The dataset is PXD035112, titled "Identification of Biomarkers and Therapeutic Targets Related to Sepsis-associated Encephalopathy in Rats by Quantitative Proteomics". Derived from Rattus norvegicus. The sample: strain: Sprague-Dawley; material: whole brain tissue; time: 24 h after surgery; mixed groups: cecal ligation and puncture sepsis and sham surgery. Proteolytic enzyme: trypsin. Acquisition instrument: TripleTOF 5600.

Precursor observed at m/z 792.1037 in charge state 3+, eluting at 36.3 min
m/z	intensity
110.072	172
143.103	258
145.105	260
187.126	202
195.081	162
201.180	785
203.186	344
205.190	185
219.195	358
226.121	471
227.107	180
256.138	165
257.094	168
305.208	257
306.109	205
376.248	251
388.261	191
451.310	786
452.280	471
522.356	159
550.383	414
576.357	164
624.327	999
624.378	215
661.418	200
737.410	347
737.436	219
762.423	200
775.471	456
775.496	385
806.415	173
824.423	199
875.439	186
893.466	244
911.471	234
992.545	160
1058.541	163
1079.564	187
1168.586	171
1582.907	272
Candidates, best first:
#1 (+304.21)-FGDLSSVSAIM(+15.99)GNPQVK(+304.21) (probable)
Molecular formula: C90[13C]14H172N26[15N]2O32S
Calculated monoisotopic mass: 2373.2824 Da
Precursor mass error: +2.9 ppm
Neutral mass: 2373.289 Da
Order not shown by the fragments: G2-D3, V7-N13, P14-Q15, V16-K17
Peak labels:
110.072	172	n/a
143.103	258	n/a
145.105	260	n/a
187.126	202	n/a
195.081	162	n/a
201.180	785	n/a
203.186	344	n/a
205.190	185	n/a
219.195	358	n/a
226.121	471	n/a
227.107	180	n/a
256.138	165	n/a
257.094	168	n/a
305.208	257	tag ion
306.109	205	n/a
376.248	251	n/a
388.261	191	n/a
451.310	786	n/a
452.280	471	b1+
522.356	159	n/a
550.383	414	y2+
576.357	164	n/a
624.327	999	b3+
624.378	215	n/a
661.418	200	y3-NH3+
737.410	347	b4+
737.436	219	n/a
762.423	200	n/a
775.471	456	n/a
775.496	385	y4+
806.415	173	n/a
824.423	199	n/a
875.439	186	n/a
893.466	244	b6-H2O+
911.471	234	b6+
992.545	160	n/a
1058.541	163	n/a
1079.564	187	b8-H2O+
1168.586	171	n/a
1582.907	272	n/a